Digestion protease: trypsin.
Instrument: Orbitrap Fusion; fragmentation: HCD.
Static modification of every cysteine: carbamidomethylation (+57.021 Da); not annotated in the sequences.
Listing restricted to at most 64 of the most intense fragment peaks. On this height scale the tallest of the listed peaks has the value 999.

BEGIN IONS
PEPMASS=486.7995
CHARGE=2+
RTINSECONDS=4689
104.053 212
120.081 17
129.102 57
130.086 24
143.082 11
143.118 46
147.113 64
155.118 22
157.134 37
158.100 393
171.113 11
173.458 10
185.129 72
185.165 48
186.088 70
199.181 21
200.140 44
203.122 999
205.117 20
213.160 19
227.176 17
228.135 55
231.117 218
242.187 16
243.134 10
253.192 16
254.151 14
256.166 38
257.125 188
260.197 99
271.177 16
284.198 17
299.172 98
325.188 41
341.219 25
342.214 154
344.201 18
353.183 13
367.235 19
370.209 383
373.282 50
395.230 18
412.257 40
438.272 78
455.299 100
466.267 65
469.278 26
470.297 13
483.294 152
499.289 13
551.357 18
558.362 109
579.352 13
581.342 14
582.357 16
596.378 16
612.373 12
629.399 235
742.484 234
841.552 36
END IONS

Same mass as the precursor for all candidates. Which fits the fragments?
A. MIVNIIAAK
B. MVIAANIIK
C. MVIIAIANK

B fits best.

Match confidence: 99%
Peak annotations: 147.113 -> y1, 260.197 -> y2, 373.282 -> y3, 558.362 -> y5, 629.399 -> y6, 742.484 -> y7, 841.552 -> y8, 231.117 -> b2, 344.201 -> b3, 129.102 -> y1-H2O, 130.086 -> y1-NH3, 242.187 -> y2-H2O, 470.297 -> y4-NH3, 612.373 -> y6-NH3, 203.122 -> a2, 143.082 -> int. AA, 157.134 -> int. IA-CO, 185.129 -> int. IA, 185.165 -> int. VI-CO, 186.088 -> int. AN, 199.181 -> int. II-CO, 200.140 -> int. NI-CO, 213.160 -> int. VI, 227.176 -> int. II, 228.135 -> int. NI, 256.166 -> int. IAA, 257.125 -> int. AAN, 284.198 -> int. VIA, 299.172 -> int. ANI, 341.219 -> int. NII, 370.209 -> int. IAAN, 412.257 -> int. ANII, 104.053 -> imm. M